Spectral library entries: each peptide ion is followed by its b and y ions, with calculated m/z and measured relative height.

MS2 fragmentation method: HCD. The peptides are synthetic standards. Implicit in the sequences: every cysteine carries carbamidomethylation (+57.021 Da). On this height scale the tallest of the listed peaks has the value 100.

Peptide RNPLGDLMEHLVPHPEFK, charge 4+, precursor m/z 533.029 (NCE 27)
147.113 12 y1
184.606 16 b3^2
260.642 41 y4^2
271.151 66 b2
294.181 43 y2
368.204 18 b3
368.538 34 y9^3
383.714 11 b7^2
481.288 12 b4
492.927 57 y12^3
520.277 85 y4
537.280 29 b14^3
538.310 10 b5
550.277 10 y14^3
552.303 30 y9^2
582.285 27 b10^2
612.646 42 b16^3
616.825 34 y10^2
620.322 14 y16^3
638.827 26 b11^2
653.337 100 b6
661.668 11 b17^3
682.345 33 y11^2
688.361 65 b12^2
736.888 27 b13^2
738.887 17 y12^2
754.388 41 y6
766.421 50 b7
796.401 11 y13^2
805.417 27 b14^2
824.911 58 y14^2
853.457 15 y7
897.461 10 b8
966.541 11 y8

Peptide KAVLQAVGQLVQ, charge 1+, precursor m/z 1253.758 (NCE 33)
147.076 9 y1
200.139 4 b2
246.145 6 y2
299.208 16 b3
359.229 4 y3
540.350 38 b5
544.309 3 y5
611.388 67 b6
643.377 6 y6
710.456 100 b7
714.414 6 y7
767.477 27 b8
842.473 3 y8
895.536 65 b9
1008.620 70 b10
1107.688 54 b11

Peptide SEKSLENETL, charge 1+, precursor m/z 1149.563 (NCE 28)
345.177 19 b3
432.209 20 b4
545.293 38 b5
674.336 100 b6
788.378 44 b7
805.394 15 y7
917.421 88 b8
933.489 50 y8
1018.469 74 b9

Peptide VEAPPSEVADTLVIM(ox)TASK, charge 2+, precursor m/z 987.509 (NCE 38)
147.113 21 y1
229.118 100 b2
234.145 60 y2
300.155 27 b3
305.182 30 y3
406.230 53 y4
490.278 5 y9^2
553.265 52 y5
581.293 40 b6
666.349 49 y6
710.336 12 b7
765.417 19 y7
789.408 7 y15^2
837.935 64 y16^2
878.502 10 y8
979.549 17 y9
1094.576 25 y10
1165.613 28 y11
1264.682 11 y12
1393.724 4 y13
1577.809 9 y15

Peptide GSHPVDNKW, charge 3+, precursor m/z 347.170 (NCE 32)
205.097 43 y1
282.120 100 b3
333.192 64 y2
447.235 40 y3
478.241 30 b5
562.262 24 y4
593.268 20 b6
758.383 38 y6

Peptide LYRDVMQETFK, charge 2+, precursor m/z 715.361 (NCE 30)
147.113 84 y1
277.155 9 b2
294.181 93 y2
389.699 2 b6^2
395.229 57 y3
433.256 14 b3
453.729 13 b7^2
518.250 25 b8^2
524.271 24 y4
548.283 25 b4
568.774 19 b9^2
577.287 8 y9^2
642.308 2 b10^2
647.351 18 b5
652.330 11 y5
658.819 10 y10^2
778.392 53 b6
783.371 17 y6
882.439 10 y7
906.450 48 b7
997.466 18 y8
1035.493 91 b8
1136.541 100 b9
1153.567 3 y9
1283.609 55 b10

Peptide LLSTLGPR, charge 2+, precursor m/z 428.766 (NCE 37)
175.119 6 y1
221.642 1 y4^2
227.175 10 b2
272.172 4 y2
314.207 1 b3
329.193 16 y3
415.255 1 b4
442.277 13 y4
543.325 12 y5
630.357 100 y6
743.441 18 y7

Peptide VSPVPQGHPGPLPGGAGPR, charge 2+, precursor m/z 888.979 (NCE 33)
175.119 3 y1
284.160 7 b3
383.229 2 b4
488.272 2 y11^2
585.312 2 y13^2
611.326 11 y7
697.868 96 y15^2
795.929 23 y17^2
802.421 12 b8
821.463 6 y9
839.445 8 y18^2
878.484 6 y10
975.537 100 y11
1112.596 3 y12
1169.617 9 y13
1394.729 26 y15